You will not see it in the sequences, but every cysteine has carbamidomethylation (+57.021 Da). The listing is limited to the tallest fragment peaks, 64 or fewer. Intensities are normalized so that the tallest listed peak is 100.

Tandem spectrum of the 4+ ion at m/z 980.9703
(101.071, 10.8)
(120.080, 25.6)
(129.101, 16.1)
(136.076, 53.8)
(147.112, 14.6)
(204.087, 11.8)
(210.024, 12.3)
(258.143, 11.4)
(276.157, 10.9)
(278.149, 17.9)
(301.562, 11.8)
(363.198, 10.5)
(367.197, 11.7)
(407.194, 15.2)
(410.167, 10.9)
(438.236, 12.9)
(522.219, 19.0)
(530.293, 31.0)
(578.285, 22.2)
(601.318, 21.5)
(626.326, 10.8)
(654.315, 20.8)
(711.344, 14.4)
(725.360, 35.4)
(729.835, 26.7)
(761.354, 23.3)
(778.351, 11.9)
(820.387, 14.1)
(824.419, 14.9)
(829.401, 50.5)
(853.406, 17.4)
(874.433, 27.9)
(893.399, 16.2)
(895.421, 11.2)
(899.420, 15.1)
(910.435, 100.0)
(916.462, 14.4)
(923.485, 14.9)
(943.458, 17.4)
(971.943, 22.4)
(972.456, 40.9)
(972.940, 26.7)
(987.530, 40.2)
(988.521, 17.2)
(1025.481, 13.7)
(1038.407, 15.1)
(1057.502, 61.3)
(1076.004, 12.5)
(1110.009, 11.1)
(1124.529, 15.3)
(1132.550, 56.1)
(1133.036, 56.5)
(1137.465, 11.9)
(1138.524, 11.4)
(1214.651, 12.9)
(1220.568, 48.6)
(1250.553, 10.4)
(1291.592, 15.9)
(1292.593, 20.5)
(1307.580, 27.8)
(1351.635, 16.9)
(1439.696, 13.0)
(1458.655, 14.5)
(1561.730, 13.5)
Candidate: LAQEQTSHKDYLDKEVYTNPPTAAYFGQFNTSTR
Confidence in the match: 90%
Calculated mass: 3919.8653 Da
Error: -3.4 ppm
Bonds covered: 13 of 33
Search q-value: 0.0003
Measured neutral mass: 3919.852 Da
Assignments: y3+ (363.198); y5+ (578.285); y6+ (725.360); y7+ (853.406); y8+ (910.435); y9+ (1057.502); y10+ (1220.568); y11+ (1291.592); b8+ (895.421); b10+ (1138.524); b14++ (829.401); b16++ (943.458); b19++ (1132.550); y8-NH3+ (893.399); y15-H2O++ (820.387); b6-NH3+ (654.315); internal KE (258.143); internal PPTA (367.197); internal KDY (407.194); internal PPTAA (438.236); Imm-Q (101.071); Imm-F (120.080); Imm-Y (136.076); y11+ isotope (1292.593)

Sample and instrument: The analysed material came from Dreissena rostriformis bugensis. Experimental condition: material: digestive gland. Peptides were produced with trypsin as the protease. Mass spectrometer: Q Exactive HF-X.